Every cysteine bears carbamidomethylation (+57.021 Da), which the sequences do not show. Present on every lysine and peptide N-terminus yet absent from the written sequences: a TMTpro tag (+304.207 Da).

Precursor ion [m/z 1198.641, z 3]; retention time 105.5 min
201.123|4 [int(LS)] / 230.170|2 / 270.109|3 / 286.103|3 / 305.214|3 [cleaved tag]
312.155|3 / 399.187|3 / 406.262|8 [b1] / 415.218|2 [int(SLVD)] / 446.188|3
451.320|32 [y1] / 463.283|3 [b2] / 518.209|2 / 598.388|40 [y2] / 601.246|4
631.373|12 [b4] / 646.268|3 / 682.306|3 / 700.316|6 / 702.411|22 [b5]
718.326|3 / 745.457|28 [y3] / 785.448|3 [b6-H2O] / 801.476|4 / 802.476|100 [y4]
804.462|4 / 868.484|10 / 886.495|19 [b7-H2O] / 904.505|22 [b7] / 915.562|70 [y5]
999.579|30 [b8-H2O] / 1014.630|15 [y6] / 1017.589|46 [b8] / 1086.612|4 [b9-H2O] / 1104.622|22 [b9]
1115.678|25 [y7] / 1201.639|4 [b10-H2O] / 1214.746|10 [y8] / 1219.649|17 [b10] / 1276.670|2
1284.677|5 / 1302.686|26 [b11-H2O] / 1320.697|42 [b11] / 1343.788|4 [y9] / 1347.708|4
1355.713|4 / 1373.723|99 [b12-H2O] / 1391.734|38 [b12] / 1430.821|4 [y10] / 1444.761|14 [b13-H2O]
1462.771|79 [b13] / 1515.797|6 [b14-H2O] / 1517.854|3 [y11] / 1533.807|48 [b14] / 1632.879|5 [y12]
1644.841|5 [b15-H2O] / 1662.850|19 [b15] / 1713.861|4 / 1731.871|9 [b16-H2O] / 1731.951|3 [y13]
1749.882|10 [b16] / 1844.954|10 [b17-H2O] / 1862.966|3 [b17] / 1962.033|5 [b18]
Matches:
  TGPAATTLSDTAAAESLVDSSEVTVIGFFK | confident, 99%
Modifications: only the fixed ones; Matched intensity: 93%; Bond coverage: 27 of 29; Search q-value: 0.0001; Protein match: Protein disulfide-isomerase (P4hb, P04785); Observed mass: 3592.901 Da

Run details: Species: Rattus norvegicus. Sample conditions: material: hippocampus; time: aged (70 weeks old at start); tmt mix: ethanol gavage and water gavage rats; fraction: 3. The digest was prepared with trypsin. Run on Q Exactive HF.